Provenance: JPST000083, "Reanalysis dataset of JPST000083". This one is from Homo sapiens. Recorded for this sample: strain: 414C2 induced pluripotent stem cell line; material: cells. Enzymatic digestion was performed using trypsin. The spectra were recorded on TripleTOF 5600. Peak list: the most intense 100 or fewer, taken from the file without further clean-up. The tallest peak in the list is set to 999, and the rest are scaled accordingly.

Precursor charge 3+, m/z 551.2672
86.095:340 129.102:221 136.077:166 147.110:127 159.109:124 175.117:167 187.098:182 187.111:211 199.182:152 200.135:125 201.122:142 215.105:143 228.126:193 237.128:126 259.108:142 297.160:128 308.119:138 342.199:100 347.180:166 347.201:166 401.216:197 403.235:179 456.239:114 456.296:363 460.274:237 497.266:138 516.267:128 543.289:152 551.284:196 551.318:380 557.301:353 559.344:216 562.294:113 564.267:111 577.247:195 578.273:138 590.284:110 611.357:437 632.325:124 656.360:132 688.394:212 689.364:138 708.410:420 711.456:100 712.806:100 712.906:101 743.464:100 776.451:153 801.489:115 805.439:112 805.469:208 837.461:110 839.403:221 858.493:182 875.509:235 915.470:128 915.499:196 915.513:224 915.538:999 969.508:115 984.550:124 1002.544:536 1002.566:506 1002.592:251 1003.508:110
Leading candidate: DVDVSEDSPPPLPER - 90%
Modifications: none; Calculated monoisotopic mass: 1650.7737 Da; Mass error: +3.7 ppm; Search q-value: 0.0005; Protein match: Tyrosine-protein phosphatase non-receptor type 12 (PTPN12, Q05209); Protein positions: 666-680; Neutral mass: 1650.780 Da
Matched peaks:
| m/z | ion |
|---|---|
| 86.10 | imm. L/I |
| 175.12 | y1 |
| 187.11 | a2 |
| 215.11 | b2 |
| 401.22 | y3 |
| 403.24 | y7++ |
| 497.27 | y4-NH3 |
| 611.36 | y5 |
| 708.41 | y6 |
| 805.47 | y7 |